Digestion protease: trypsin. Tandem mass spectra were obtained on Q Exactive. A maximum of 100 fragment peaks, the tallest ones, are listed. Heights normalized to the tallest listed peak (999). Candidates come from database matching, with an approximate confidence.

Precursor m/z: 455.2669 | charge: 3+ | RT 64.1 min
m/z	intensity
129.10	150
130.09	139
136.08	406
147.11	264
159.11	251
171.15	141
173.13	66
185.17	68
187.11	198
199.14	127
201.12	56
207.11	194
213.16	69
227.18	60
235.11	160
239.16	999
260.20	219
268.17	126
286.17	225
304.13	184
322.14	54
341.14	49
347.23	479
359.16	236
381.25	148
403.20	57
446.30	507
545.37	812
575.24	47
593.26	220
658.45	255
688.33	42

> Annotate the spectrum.
129.10 is y1-H2O; 130.09 is y1-NH3; 136.08 is immonium Y; 147.11 is y1; 159.11 is int SV-CO; 171.15 is int VV-CO; 173.13 is int SI-CO; 185.17 is int IV-CO; 187.11 is int SV; 199.14 is int VV; 201.12 is int SI; 207.11 is a2; 213.16 is int IV; 227.18 is int II; 235.11 is b2; 260.20 is y2; 304.13 is b3-H2O; 322.14 is b3; 347.23 is y3; 359.16 is int SVGD; 403.20 is b4-H2O; 446.30 is y4; 545.37 is y5; 575.24 is b6-H2O; 593.26 is b6; 658.45 is y6; 688.33 is b7-H2O

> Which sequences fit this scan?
{"YASVGDIIVVSIK": "firm"}

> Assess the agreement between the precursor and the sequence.
Computed m/z 455.2659, giving +2.2 ppm error.

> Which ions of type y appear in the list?
y1, y2, y3, y4, y5 and y6.

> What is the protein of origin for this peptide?
Large ribosomal subunit protein uL14 (rplN, Q57CR8), residues 32 to 44.

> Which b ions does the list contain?
b2, b3 and b6.